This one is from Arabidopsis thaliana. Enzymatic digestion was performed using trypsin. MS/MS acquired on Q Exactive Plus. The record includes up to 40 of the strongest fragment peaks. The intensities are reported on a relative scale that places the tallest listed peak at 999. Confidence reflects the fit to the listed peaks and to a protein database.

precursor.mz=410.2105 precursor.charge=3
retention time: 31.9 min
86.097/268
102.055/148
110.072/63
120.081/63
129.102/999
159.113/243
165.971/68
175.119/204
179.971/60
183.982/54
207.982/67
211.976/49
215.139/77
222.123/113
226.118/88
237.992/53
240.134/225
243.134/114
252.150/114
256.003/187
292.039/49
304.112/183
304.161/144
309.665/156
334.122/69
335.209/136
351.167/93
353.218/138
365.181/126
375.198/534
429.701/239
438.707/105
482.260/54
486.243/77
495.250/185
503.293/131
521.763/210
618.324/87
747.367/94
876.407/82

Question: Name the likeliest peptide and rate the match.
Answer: [-17.0265]-QKLEEDKAER
Assignment confidence: high
Close rivals: none

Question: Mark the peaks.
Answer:
mz,ion
86.097,immonium L/I
102.055,immonium E
175.119,y1
215.139,internal LE-CO
222.123,b2-H2O
240.134,b2
243.134,internal LE
252.150,y4++
304.161,y2
309.665,y5++
335.209,b3-H2O
353.218,b3
365.181,y6-H2O++
375.198,y3
429.701,y7-H2O++
438.707,y7++
482.260,b4
486.243,y8-H2O++
495.250,y8++
503.293,y4
618.324,y5
747.367,y6
876.407,y7

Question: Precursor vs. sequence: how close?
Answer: Calculated m/z: 410.2105; error: +0.1 ppm.

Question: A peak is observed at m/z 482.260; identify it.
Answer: The ion b4 gives the peak at m/z 482.260; it corresponds to the first 4 residues (QKLE), charge 1+.

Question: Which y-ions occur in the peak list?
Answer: y1, y2, y3, y4, y5, y6, y7 and y8.

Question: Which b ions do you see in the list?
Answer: b2, b3 and b4.